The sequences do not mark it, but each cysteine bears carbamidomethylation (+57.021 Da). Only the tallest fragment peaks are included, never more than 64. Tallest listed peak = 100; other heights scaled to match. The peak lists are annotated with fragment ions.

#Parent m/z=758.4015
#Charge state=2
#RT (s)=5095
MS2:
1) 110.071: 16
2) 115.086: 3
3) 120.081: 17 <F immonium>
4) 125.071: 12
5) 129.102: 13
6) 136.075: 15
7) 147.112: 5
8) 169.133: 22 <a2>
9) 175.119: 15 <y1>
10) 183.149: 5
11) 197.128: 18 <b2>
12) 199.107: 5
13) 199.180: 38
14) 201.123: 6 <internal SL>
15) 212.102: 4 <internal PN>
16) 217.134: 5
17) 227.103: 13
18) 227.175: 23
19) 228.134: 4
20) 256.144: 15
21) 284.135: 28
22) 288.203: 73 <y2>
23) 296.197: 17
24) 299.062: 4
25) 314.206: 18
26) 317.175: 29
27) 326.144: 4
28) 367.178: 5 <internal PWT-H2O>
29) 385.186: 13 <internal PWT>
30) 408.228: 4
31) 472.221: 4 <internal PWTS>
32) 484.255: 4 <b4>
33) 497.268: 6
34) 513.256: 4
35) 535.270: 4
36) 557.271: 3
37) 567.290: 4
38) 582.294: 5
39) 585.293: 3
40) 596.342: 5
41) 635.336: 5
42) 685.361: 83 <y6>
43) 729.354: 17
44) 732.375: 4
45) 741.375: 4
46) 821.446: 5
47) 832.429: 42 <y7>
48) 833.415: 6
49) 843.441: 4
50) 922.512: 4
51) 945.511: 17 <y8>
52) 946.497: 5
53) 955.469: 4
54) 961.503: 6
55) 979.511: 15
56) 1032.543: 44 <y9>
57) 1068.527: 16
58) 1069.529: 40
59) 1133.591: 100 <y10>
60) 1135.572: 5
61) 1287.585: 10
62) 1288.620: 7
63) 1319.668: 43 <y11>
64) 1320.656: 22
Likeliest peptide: VPWTSLFPNADLR
Match confidence: very high, 99%
PTMs: none; Elemental formula: C71H106N18O19; Monoisotopic mass: 1514.7882 Da; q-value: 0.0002; Protein: Mitogen-activated protein kinase 1 (LOC409523, A0A7M7R3F1); Organism: Apis mellifera; Precursor neutral mass: 1514.788 Da; Residues the ladder does not order: V1-P2, P8-D11

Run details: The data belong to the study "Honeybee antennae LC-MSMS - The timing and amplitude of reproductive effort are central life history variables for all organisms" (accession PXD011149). Material from Apis mellifera was analysed. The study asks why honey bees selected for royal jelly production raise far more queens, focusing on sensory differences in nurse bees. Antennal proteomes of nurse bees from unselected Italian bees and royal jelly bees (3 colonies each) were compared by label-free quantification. Digested with trypsin. MS instrument: Q Exactive.